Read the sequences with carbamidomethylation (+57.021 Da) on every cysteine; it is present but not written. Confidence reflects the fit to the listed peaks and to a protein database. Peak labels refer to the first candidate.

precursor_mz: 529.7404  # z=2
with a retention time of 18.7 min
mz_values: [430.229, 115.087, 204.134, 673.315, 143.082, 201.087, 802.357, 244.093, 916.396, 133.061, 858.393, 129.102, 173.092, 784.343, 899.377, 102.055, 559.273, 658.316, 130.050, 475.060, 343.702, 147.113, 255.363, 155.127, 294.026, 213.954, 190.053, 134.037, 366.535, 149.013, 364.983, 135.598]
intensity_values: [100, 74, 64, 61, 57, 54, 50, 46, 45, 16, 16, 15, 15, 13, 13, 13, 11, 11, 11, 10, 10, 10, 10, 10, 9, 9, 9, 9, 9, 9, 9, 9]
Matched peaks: 147.113 -> y1 | 204.134 -> y2 | 430.229 -> y4 | 559.273 -> y5 | 673.315 -> y6 | 802.357 -> y7 | 916.396 -> y8 | 143.082 -> b2 | 129.102 -> y1-18 | 784.343 -> y7-18 | 899.377 -> y8-17 | 115.087 -> a2 | 244.093 -> internal-NE | 102.055 -> immonium E
Sequence: AANENEPEGK
Reliability: 0.99
Other possibilities: -
Modifications: none
Intensity explained: 71%
Species: Homo sapiens

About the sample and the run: organism=Homo sapiens. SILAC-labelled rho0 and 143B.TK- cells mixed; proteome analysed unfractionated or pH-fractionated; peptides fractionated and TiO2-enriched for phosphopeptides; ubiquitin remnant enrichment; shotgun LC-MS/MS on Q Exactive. The sample: material: cells; strain: 143B.TK- and its rho0 derivative (mixed); method: SILAC labelling, Q Exactive; silac mix: rho0 cells versus parental 143B.TK- cells. The peptides come from proteins digested with trypsin. Dissociation method: HCD.